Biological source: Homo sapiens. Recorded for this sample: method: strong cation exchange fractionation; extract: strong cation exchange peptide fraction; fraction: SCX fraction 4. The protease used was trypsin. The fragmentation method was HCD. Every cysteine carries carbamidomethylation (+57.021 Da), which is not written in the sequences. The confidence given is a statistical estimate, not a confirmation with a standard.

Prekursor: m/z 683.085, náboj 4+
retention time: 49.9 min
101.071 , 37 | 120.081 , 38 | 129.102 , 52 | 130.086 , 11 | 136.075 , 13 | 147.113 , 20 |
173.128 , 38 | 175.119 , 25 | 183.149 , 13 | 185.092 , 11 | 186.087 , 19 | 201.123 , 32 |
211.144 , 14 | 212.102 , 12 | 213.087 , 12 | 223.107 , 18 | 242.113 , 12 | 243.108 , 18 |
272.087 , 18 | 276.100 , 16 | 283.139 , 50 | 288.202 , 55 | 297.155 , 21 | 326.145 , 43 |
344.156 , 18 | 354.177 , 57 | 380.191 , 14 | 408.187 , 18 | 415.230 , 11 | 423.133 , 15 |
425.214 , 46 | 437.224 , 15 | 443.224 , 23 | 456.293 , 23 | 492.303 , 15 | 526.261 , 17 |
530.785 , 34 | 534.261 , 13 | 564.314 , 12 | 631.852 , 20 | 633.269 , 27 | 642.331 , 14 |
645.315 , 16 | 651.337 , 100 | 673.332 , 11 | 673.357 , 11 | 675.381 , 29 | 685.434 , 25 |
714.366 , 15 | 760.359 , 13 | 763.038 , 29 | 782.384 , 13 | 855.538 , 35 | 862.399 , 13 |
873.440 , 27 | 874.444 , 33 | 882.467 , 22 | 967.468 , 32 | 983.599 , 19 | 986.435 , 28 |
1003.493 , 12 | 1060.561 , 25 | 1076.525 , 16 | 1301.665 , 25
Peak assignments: 147.113 (y1), 1060.561 (y10), 530.785 (y10++), 1301.665 (y13), 651.337 (y13++), 782.384 (y15++), 862.399 (y16++), 967.468 (y18++), 645.315 (y18+++), 763.038 (y22+++), 243.108 (b3), 344.156 (b4), 443.224 (b5), 129.102 (y1-H2O), 130.086 (y1-NH3), 642.331 (y13-H2O++), 326.145 (b4-H2O), 425.214 (b5-H2O), 415.230 (a5), 242.113 (internal-PGS), 283.139 (internal-PGQ), 297.155 (internal-QAP), 354.177 (internal-PGQA), 423.133 (internal-CFD), 564.314 (internal-PGQAPL), 633.269 (internal-PLCFD), 101.071 (immonium Q), 120.081 (immonium F)
Proposed sequence: GGQTVPGQAPLCFDPGSPASDKTEGKK - 0.90
Cleavages seen: 9 of 26
Protein's organism: Homo sapiens
Order taken from the database: G1-Q3, P6-A9, P10-L11, F13-D14, P15-S17, P18-K26